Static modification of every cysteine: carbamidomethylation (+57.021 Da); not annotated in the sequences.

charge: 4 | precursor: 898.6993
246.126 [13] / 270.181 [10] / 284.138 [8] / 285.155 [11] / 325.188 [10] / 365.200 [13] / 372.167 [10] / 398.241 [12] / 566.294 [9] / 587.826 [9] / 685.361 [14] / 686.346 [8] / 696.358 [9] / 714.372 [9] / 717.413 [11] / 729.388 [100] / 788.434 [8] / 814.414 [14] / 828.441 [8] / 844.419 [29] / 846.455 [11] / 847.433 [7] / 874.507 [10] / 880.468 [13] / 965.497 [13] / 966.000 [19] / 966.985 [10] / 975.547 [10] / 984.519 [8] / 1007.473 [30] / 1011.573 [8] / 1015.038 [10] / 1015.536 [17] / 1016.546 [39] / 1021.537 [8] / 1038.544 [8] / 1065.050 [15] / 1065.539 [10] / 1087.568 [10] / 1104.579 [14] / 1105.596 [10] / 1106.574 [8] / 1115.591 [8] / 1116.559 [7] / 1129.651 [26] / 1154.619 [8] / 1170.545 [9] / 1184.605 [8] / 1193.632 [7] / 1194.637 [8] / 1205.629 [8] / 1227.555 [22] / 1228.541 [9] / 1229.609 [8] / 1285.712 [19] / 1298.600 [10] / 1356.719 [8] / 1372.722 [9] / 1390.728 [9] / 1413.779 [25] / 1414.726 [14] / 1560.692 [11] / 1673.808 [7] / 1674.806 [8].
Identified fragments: 729.388 -> y6; 365.200 -> y6^2; 844.419 -> y7 +D; 1007.473 -> y8 +Y; 1170.545 -> y9 +Y; 1227.555 -> y10 +G; 1298.600 -> y11 +A; 1560.692 -> y13 +FD; 1673.808 -> y14 +L; 285.155 -> b4; 714.372 -> b9; 1011.573 -> b12 +LAL; 696.358 -> b9-18; 1674.806 -> y14 isotope
Suggested sequence: VAGGSGATILALYVVDNAM(ox)VLFDAGYYDPSQIER 0.90
Monoisotopic mass: 3590.7603 Da
Precursor error: +2.2 ppm
Intensity explained: 32%
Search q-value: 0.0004
Protein match: Universal stress protein, UspA family (uspA8, Q1LI08)
Precursor neutral mass: 3590.768 Da
Order taken from the database: V1-G4, S5-I9, L10-L12, Y13-V20, F22-D23, P29-R34

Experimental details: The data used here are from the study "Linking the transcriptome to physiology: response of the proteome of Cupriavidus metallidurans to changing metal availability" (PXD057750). Sample origin: Cupriavidus metallidurans CH34. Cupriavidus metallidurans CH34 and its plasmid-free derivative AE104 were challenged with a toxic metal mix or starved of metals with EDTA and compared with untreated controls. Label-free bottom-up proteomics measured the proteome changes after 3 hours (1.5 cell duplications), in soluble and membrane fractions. Proteins were cut into peptides with trypsin. Spectra were recorded on Orbitrap Exploris 480 using HCD fragmentation.